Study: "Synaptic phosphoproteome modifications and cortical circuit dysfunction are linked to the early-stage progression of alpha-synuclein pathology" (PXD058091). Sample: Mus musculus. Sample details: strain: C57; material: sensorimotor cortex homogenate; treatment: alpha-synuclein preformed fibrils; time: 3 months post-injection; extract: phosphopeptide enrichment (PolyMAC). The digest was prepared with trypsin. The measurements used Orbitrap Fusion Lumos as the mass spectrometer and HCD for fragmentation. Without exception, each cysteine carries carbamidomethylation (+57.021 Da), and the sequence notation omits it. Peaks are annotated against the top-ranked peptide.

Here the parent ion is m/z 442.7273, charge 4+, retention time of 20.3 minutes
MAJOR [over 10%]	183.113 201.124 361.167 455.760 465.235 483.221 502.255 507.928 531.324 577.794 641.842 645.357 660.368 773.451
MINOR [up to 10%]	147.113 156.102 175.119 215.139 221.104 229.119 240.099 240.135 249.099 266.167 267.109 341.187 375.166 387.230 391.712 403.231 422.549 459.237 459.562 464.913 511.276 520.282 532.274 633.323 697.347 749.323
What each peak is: 147.113 [y1 +K] | 531.324 [y4 +LRD] | 266.167 [y4(2+)] | 660.368 [y5 +E] | 773.451 [y6 +L] | 387.230 [y6(2+)] | 455.760 [y7(2+) +H] | 520.282 [y8(2+) +E] | 577.794 [y9(2+) +D] | 641.842 [y10(2+) +K] | 229.119 [b2 +DL] | 511.276 [y8-H2O(2+)] | 633.323 [y10-NH3(2+)] | 201.124 [a2] | 249.099 [internal EH-H2O] | 267.109 [internal EH]
Likeliest peptide: DLEQKDEHLELRDK 99%
Chemical formula: C74H122N22O28
Precursor error: +0.1 ppm
Matched intensity: 57%
Backbone bonds with an ion: 9 of 13
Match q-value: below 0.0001
Species: Mus musculus
Measured neutral mass: 1766.880 Da